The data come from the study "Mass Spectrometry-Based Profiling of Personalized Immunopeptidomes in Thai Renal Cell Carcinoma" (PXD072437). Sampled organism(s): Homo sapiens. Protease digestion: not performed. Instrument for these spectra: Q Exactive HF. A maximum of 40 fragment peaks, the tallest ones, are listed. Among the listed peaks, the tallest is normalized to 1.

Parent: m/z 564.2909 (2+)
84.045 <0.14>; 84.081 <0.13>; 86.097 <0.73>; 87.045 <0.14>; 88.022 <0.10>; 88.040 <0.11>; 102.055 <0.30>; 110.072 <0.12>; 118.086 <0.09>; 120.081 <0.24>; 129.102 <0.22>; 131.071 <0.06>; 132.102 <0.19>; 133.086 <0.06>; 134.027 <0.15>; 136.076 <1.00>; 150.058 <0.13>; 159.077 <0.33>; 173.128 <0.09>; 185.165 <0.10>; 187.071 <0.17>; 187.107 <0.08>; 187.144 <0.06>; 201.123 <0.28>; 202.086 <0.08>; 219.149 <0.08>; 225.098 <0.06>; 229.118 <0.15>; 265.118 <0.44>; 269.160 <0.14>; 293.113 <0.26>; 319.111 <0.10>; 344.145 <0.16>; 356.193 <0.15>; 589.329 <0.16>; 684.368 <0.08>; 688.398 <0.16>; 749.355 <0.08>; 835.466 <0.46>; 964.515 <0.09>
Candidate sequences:
- YEFVTREAL [near certain]
PTMs: none | Molecular formula: C52H78N12O16 | Mass error: +1.2 ppm | Matched intensity: 59% | Bonds covered: 5 of 8 | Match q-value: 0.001 | Protein match: Zinc finger protein Rlf (RLF, Q13129) | Protein positions: 1136-1144
Peak annotations: y1+ = 132.102 | y5+ = 589.329 | y6+ = 688.398 | y7+ = 835.466 | y8+ = 964.515 | b2+ = 293.113 | a2+ = 265.118 | int(VT-CO) = 173.128 | int(VT) = 201.123 | E-H2O immonium = 84.045 | L/I immonium = 86.097 | E immonium = 102.055 | F immonium = 120.081 | Y immonium = 136.076